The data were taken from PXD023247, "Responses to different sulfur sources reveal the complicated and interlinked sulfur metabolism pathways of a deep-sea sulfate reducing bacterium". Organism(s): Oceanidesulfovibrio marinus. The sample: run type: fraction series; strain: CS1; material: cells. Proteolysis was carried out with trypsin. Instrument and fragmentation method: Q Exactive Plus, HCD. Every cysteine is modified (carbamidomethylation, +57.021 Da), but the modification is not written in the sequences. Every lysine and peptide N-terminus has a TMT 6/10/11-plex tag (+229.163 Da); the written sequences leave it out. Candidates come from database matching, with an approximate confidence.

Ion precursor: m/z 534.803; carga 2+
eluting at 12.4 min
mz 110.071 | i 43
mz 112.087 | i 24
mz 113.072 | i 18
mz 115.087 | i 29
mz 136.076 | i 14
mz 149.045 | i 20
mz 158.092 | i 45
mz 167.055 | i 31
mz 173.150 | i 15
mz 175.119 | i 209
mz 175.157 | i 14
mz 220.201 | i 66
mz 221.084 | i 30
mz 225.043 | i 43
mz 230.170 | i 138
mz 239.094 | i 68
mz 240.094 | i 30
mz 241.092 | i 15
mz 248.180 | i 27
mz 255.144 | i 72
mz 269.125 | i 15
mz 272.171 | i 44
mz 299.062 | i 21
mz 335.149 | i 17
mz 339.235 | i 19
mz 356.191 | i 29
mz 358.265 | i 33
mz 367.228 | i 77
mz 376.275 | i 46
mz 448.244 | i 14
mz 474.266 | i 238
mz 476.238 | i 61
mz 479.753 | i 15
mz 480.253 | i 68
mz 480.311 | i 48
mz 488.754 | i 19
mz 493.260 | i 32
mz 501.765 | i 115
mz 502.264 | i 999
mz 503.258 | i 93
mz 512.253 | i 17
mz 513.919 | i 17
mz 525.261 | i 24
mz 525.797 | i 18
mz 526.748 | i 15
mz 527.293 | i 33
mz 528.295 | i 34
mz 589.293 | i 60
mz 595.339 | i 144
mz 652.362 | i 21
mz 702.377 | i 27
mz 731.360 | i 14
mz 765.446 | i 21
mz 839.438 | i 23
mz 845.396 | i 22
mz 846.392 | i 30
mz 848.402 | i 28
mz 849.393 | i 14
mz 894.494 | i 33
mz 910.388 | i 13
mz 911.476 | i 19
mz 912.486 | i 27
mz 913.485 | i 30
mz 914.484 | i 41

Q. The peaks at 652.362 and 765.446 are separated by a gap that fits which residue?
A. The observed gap, 113.084, agrees with the residue mass of leucine or isoleucine (L/I), 113.084.

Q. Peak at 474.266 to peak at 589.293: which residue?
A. Gap: 115.027 | Match: asparagine (N) with deamidation | Residue mass: 115.027

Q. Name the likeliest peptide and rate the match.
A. HLN[Deamidated]GIER - 0.99

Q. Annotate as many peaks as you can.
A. imm. H 110.07, imm. R-17 112.09, y1-17 158.09, y1 175.12, whole tag 230.17, a1 339.24, b1 367.23, y4 474.27, b2 480.31, precursor-18(2+) 525.80, y5 589.29, b3 595.34, b4 652.36, y6 702.38, b5 765.45, b6 894.49

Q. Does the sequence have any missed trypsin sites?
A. No missed cleavages.

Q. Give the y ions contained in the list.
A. y1, y4, y5 and y6.